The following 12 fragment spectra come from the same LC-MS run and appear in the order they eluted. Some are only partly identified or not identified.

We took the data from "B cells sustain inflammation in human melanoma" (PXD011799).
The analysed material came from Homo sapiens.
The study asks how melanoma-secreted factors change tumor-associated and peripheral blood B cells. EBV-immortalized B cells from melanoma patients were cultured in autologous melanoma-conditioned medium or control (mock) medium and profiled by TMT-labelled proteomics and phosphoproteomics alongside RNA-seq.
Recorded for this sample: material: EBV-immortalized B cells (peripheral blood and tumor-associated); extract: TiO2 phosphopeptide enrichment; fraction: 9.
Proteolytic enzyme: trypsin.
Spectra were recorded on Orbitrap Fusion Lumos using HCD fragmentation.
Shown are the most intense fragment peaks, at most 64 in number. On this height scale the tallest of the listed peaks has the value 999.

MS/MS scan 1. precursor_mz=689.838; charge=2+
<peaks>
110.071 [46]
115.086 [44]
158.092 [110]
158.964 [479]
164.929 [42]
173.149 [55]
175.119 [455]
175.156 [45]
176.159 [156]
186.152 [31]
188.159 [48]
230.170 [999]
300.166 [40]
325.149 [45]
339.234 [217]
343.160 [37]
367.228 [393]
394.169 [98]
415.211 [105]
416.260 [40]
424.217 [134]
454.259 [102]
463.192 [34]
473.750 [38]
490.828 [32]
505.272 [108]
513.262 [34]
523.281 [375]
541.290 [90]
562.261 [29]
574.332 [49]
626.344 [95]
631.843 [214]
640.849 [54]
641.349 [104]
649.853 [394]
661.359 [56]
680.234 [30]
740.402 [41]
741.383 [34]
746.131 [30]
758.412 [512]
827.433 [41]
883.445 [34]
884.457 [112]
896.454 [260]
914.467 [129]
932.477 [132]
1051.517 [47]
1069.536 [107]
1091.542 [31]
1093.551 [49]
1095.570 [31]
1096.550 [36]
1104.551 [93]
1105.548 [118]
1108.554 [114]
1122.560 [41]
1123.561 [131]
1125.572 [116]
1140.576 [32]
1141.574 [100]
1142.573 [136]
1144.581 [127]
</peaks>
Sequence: [TMT6plex]-HSS[Phospho]PSGTVAAR
Match probability: 99%
Matched intensity: 48%; Protein's organism: Homo sapiens
Annotated peaks: 175.119 [y1]; 416.260 [y4]; 574.332 [y6]; 661.359 [y7]; 758.412 [y8]; 367.228 [b1]; 454.259 [b2]; 158.092 [y1-NH3]; 300.166 [y3-NH3]; 740.402 [y8-H2O]; 741.383 [y8-NH3]; 827.433 [y9-H3PO4]; 914.467 [y10-H3PO4]; 523.281 [b3-H3PO4]; 394.169 [b5-H2O++]; 339.234 [a1]; 640.849 [p-H3PO4++]; 343.160 [int PSGT]; 513.262 [int PSGTVA]; 110.071 [immonium H]; 230.170 [cleaved tag]

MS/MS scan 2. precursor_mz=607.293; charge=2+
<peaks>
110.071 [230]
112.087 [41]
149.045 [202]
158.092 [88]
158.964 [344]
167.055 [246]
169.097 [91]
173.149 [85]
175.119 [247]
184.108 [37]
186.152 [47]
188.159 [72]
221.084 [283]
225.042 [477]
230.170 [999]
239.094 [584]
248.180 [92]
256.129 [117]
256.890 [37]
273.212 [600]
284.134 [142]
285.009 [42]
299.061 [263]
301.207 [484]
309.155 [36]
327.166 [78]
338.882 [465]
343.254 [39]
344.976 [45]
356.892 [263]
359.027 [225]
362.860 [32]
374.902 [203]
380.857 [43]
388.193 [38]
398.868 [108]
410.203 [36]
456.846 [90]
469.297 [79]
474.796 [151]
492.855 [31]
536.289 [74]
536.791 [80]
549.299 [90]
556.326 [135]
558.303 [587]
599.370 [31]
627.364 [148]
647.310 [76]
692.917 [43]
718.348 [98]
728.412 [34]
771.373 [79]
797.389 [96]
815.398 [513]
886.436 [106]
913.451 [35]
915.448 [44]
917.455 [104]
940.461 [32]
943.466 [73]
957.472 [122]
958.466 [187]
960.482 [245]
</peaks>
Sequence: [TMT6plex]-APASATS[Phospho]GSR
Match probability: 50%
Close rivals: [TMT6plex]-APASATSGS[Phospho]R, probability 45%
Protein's organism: Homo sapiens
Annotated peaks under the best match: 175.119 [y1]; 301.207 [b1]; 469.297 [b3]; 556.326 [b4]; 627.364 [b5]; 728.412 [b6]; 158.092 [y1-NH3]; 388.193 [y4-H3PO4]; 647.310 [y7-H3PO4]; 718.348 [y8-H3PO4]; 815.398 [y9-H3PO4]; 273.212 [a1]; 599.370 [a5]; 558.303 [p-H3PO4++]; 256.129 [int PAS]; 327.166 [int PASA]; 112.087 [immonium R-NH3]; 230.170 [cleaved tag]

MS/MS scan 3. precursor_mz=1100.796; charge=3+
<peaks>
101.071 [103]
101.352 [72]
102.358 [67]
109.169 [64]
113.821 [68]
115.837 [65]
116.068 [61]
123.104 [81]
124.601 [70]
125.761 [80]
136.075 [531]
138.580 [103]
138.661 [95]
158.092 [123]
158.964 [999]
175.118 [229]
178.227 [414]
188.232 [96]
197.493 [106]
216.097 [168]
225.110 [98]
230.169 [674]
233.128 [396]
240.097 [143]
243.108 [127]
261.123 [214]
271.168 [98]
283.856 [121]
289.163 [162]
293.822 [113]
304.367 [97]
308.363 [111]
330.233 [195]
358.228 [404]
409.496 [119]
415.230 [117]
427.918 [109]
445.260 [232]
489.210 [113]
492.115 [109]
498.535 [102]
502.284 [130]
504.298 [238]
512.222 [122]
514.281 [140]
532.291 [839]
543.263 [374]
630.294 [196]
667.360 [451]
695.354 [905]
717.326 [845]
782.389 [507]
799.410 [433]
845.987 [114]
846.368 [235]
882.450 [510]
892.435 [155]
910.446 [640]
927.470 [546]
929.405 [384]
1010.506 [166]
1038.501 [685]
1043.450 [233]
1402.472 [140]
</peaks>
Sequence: [TMT6plex]-QSSYSQQPYNNQGQQQNM[Oxidation]ESSGS[Phospho]QGGR
Match probability: 95%
Close rivals: [TMT6plex]-QSSYSQQPYNNQGQQQNM[Oxidation]ESS[Phospho]GSQGGR, probability 5%
Matched intensity: 64%; Protein's organism: Homo sapiens
Annotated peaks under the best match: 175.118 [y1]; 289.163 [y3]; 358.228 [b1]; 445.260 [b2]; 532.291 [b3]; 695.354 [b4]; 782.389 [b5]; 910.446 [b6]; 1038.501 [b7]; 158.092 [y1-NH3]; 543.263 [y6-H3PO4]; 630.294 [y7-H3PO4]; 717.326 [y8-H3PO4]; 846.368 [y9-H3PO4]; 514.281 [b3-H2O]; 892.435 [b6-H2O]; 330.233 [a1]; 504.298 [a3]; 667.360 [a4]; 882.450 [a6]; 1010.506 [a7]; 216.097 [int SQ]; 233.128 [int PY-CO]; 243.108 [int NQ]; 261.123 [int PY]; 489.210 [int PYNN]; 101.071 [immonium Q]; 136.075 [immonium Y]; 230.169 [cleaved tag]

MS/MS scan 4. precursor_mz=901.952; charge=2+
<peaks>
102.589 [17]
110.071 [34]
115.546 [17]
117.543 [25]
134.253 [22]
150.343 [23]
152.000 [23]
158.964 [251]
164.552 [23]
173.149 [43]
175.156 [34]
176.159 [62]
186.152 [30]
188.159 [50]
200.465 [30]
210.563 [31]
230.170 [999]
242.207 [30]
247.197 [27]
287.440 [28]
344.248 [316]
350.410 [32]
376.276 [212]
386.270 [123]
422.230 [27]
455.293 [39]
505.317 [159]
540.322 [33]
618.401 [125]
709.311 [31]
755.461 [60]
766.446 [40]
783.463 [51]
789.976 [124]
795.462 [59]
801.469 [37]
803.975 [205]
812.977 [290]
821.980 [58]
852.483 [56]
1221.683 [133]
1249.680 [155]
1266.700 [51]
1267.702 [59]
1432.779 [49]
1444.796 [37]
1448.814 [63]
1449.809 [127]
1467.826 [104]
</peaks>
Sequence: [TMT6plex]-RS[Phospho]LTNS[Phospho]HLEK[TMT6plex]
Match probability: 65%
Close rivals: [TMT6plex]-RSLT[Phospho]NS[Phospho]HLEK[TMT6plex], probability 30%
Protein's organism: Homo sapiens
Annotated peaks under the best match: 376.276 [y1]; 505.317 [y2]; 618.401 [y3]; 755.461 [y4]; 709.311 [y9++]; 386.270 [b1]; 455.293 [b2-H3PO4]; 783.463 [b5-H3PO4]; 110.071 [immonium H]; 230.170 [cleaved tag]

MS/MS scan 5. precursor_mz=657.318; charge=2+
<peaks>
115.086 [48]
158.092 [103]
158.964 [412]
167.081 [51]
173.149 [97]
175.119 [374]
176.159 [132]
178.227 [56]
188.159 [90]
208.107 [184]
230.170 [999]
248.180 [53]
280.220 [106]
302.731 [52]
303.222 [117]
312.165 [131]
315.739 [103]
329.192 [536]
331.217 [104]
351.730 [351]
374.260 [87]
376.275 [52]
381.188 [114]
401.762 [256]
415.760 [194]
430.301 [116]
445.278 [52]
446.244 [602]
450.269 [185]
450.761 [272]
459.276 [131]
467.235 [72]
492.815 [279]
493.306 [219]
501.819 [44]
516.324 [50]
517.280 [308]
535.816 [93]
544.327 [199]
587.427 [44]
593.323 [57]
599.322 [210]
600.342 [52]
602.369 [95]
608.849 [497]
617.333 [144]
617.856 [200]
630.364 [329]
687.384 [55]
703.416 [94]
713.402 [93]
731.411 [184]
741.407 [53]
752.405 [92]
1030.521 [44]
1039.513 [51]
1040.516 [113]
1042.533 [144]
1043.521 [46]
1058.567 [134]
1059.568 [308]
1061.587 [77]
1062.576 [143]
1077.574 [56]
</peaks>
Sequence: [TMT6plex]-TDALTSS[Phospho]PGR
Match probability: 90%
Close rivals: [TMT6plex]-TDALTS[Phospho]SPGR, probability 10%
Matched intensity: 38%; Protein's organism: Homo sapiens
Annotated peaks under the best match: 175.119 [y1]; 329.192 [y3]; 331.217 [b1]; 446.244 [b2]; 517.280 [b3]; 630.364 [b4]; 731.411 [b5]; 158.092 [y1-NH3]; 312.165 [y3-NH3]; 713.402 [b5-H2O]; 303.222 [a1]; 602.369 [a4]; 703.416 [a5]; 230.170 [cleaved tag]

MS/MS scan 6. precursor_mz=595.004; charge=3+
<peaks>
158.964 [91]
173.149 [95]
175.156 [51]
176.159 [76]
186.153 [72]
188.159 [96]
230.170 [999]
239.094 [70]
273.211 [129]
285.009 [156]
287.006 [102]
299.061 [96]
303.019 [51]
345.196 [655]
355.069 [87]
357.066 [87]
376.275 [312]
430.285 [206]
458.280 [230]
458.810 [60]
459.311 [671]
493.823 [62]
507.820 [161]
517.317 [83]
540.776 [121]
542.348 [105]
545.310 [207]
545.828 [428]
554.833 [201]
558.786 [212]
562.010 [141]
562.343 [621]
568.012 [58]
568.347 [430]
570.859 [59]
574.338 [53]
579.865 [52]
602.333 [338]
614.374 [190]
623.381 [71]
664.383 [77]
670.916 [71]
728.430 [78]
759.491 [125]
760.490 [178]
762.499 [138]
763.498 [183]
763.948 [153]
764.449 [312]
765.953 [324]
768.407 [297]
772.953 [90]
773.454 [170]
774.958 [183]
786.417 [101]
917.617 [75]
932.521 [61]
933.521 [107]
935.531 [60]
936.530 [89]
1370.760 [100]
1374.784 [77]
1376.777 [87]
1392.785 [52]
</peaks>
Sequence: [TMT6plex]-DISGPS[Phospho]PSK[TMT6plex]K[TMT6plex]
Match probability: 99%
Matched intensity: 47%; Protein's organism: Homo sapiens
Annotated peaks: 376.275 [y1]; 917.617 [y4]; 459.311 [y4++]; 345.196 [b1]; 458.280 [b2]; 545.310 [b3]; 602.333 [b4]; 493.823 [y5-H3PO4++]; 542.348 [y6-H3PO4++]; 570.859 [y7-H3PO4++]; 614.374 [y8-H3PO4++]; 670.916 [y9-H3PO4++]; 768.407 [b6-H3PO4]; 430.285 [a2]; 517.317 [a3]; 574.338 [a4]; 562.343 [p-H3PO4+++]; 230.170 [cleaved tag]

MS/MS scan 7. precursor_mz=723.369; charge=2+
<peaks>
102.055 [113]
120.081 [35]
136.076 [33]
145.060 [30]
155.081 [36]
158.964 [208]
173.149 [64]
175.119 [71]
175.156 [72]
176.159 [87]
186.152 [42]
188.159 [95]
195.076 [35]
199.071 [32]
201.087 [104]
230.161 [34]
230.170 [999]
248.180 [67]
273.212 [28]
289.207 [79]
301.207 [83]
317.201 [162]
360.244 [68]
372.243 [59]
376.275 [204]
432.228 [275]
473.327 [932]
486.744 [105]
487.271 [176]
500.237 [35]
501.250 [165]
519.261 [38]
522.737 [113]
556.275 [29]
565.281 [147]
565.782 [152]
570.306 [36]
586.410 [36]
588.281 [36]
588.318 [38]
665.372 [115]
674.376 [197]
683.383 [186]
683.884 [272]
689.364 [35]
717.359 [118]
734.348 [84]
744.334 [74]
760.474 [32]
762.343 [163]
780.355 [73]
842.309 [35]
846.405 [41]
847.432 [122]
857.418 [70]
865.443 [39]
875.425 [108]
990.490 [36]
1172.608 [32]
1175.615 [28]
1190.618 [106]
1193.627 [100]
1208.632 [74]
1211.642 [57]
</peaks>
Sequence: [TMT6plex]-SDSS[Phospho]SSLPK[TMT6plex]
Match probability: 75%
Close rivals: [TMT6plex]-SDS[Phospho]SSSLPK[TMT6plex], probability 20%
Protein's organism: Homo sapiens
Annotated peaks under the best match: 376.275 [y1]; 473.327 [y2]; 586.410 [y3]; 760.474 [y5]; 317.201 [b1]; 432.228 [b2]; 519.261 [b3]; 501.250 [b3-H2O]; 588.281 [b4-H3PO4]; 762.343 [b6-H3PO4]; 842.309 [b6-H2O]; 875.425 [b7-H3PO4]; 289.207 [a1]; 674.376 [p-H3PO4++]; 230.170 [cleaved tag]

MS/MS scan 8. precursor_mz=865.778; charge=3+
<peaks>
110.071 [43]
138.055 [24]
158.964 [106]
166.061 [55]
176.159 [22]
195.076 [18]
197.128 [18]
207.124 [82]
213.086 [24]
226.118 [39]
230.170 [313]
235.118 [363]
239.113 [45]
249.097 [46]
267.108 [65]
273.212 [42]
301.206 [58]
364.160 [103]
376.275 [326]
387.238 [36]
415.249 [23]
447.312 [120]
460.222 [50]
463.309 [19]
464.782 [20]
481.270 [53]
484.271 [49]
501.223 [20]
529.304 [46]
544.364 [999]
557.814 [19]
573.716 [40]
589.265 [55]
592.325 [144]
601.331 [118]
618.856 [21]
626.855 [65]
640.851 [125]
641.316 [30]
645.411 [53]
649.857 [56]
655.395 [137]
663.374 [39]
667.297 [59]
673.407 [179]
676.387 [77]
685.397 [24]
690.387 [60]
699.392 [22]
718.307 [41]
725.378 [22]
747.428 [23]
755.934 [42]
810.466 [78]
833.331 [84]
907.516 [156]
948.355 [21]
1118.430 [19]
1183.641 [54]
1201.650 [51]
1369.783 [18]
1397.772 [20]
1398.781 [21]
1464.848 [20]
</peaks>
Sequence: [TMT6plex]-ANS[Phospho]K[TMT6plex]SEGS[Phospho]PVLPHEPAK[TMT6plex]
Match probability: 80%
Close rivals: [TMT6plex]-ANSK[TMT6plex]S[Phospho]EGS[Phospho]PVLPHEPAK[TMT6plex], probability 15%
Protein's organism: Homo sapiens
Annotated peaks under the best match: 376.275 [y1]; 447.312 [y2]; 544.364 [y3]; 673.407 [y4]; 810.466 [y5]; 907.516 [y6]; 301.206 [b1]; 415.249 [b2]; 655.395 [y4-H2O]; 484.271 [b3-H3PO4]; 464.782 [b5-H3PO4++]; 529.304 [b6-H3PO4++]; 557.814 [b7-H3PO4++]; 641.316 [b8-H3PO4++]; 273.212 [a1]; 197.128 [int PV]; 207.124 [int PH-CO]; 235.118 [int PH]; 239.113 [int HE-CO]; 249.097 [int HE-H2O]; 267.108 [int HE]; 364.160 [int PHE]; 110.071 [immonium H]; 230.170 [cleaved tag]

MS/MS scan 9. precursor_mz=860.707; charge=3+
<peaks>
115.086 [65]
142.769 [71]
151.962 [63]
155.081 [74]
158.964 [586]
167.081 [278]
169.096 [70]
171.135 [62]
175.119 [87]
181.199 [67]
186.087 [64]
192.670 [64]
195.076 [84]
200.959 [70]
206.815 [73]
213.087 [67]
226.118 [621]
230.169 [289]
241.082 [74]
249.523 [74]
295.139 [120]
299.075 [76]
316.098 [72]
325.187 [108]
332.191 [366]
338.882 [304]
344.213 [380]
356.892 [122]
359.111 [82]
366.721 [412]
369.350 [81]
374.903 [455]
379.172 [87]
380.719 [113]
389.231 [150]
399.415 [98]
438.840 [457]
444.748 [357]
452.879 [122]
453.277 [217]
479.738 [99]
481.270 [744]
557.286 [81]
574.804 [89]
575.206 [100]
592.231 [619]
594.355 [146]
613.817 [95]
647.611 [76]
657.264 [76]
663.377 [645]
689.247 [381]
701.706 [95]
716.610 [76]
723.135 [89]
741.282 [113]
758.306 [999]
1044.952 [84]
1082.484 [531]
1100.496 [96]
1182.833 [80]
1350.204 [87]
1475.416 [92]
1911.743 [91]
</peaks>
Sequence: [TMT6plex]-NHLS[Phospho]PQQGGATPQVPS[Phospho]PC[Carbamidomethyl]C[Carbamidomethyl]R
Match probability: 98%
Matched intensity: 50%; Protein's organism: Homo sapiens
Annotated peaks: 175.119 [y1]; 592.231 [y4]; 344.213 [b1]; 481.270 [b2]; 594.355 [b3]; 575.206 [y4-NH3]; 758.306 [y6-H3PO4]; 1082.484 [y9-H3PO4]; 663.377 [b4-H3PO4]; 332.191 [b4-H3PO4++]; 380.719 [b5-H3PO4++]; 444.748 [b6-H3PO4++]; 453.277 [a2]; 186.087 [int QG]; 226.118 [int PQ]; 325.187 [int PQV]; 230.169 [cleaved tag]

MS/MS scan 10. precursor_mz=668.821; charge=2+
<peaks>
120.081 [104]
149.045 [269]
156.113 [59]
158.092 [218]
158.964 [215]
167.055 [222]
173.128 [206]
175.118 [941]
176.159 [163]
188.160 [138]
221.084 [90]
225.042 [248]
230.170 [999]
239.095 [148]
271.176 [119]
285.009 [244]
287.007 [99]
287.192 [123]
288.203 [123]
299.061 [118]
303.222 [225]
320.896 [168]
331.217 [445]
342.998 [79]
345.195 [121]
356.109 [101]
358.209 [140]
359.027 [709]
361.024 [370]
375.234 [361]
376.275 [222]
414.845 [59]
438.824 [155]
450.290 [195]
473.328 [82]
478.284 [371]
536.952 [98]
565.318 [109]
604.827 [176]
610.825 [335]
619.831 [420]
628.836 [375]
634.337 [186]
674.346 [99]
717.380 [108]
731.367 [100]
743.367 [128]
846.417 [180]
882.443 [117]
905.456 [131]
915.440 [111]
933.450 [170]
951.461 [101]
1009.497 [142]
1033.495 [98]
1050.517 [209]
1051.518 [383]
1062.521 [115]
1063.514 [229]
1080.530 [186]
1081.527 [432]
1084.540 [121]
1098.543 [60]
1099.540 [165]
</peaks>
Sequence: [TMT6plex]-TFSS[Phospho]TESLR
Match probability: 85%
Close rivals: [TMT6plex]-TFSST[Phospho]ESLR, probability 5%
Matched intensity: 38%; Protein's organism: Homo sapiens
Annotated peaks under the best match: 175.118 [y1]; 288.203 [y2]; 375.234 [y3]; 331.217 [b1]; 478.284 [b2]; 565.318 [b3]; 158.092 [y1-NH3]; 271.176 [y2-NH3]; 358.209 [y3-NH3]; 674.346 [y6-H3PO4]; 634.337 [b4-H3PO4]; 951.461 [b7-H3PO4]; 303.222 [a1]; 450.290 [a2]; 619.831 [p-H3PO4++]; 120.081 [immonium F]; 230.170 [cleaved tag]

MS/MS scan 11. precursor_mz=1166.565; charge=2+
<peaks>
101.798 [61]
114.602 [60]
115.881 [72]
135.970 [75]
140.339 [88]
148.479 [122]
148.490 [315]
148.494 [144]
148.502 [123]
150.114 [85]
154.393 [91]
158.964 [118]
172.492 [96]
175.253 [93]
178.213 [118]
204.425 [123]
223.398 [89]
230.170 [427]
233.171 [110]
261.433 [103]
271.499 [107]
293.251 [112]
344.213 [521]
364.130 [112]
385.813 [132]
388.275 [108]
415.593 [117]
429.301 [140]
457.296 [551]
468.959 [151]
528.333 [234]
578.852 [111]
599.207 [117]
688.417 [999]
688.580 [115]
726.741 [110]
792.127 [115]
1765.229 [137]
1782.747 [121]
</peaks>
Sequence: [TMT6plex]-NLATS[Phospho]ADT[Phospho]PPSTVPGTGK[TMT6plex]
Match probability: 15%
Close rivals: [TMT6plex]-NLAT[Phospho]SADT[Phospho]PPSTVPGTGK[TMT6plex], probability 10%; [TMT6plex]-NLATSADT[Phospho]PPS[Phospho]TVPGTGK[TMT6plex], probability 5%; [TMT6plex]-NLAT[Phospho]S[Phospho]ADTPPSTVPGTGK[TMT6plex], probability 5%
Annotated peaks under the best match: 688.417 [y5]; 344.213 [b1]; 457.296 [b2]; 528.333 [b3]; 429.301 [a2]; 230.170 [cleaved tag]

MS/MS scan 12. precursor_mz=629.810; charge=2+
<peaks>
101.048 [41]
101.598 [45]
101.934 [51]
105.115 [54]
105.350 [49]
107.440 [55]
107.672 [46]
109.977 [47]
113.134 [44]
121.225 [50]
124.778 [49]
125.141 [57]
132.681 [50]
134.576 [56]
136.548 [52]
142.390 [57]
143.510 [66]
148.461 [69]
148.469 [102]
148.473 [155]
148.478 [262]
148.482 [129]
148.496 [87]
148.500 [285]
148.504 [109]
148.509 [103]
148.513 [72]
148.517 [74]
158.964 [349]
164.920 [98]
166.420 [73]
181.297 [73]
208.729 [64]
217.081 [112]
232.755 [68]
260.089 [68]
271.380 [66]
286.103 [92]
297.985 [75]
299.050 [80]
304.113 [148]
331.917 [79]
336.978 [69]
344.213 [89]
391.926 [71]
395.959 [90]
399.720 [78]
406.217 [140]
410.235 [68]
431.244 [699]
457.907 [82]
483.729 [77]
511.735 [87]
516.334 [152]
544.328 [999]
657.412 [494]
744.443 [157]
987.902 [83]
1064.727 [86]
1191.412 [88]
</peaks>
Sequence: [TMT6plex]-NSLLSLSDT[Phospho]
Match probability: 55%
Close rivals: [TMT6plex]-NSLLSLS[Phospho]DT, probability 40%
Protein's organism: Homo sapiens
Annotated peaks under the best match: 344.213 [b1]; 431.244 [b2]; 544.328 [b3]; 657.412 [b4]; 744.443 [b5]; 217.081 [y2-H3PO4]; 304.113 [y3-H3PO4]; 516.334 [a3]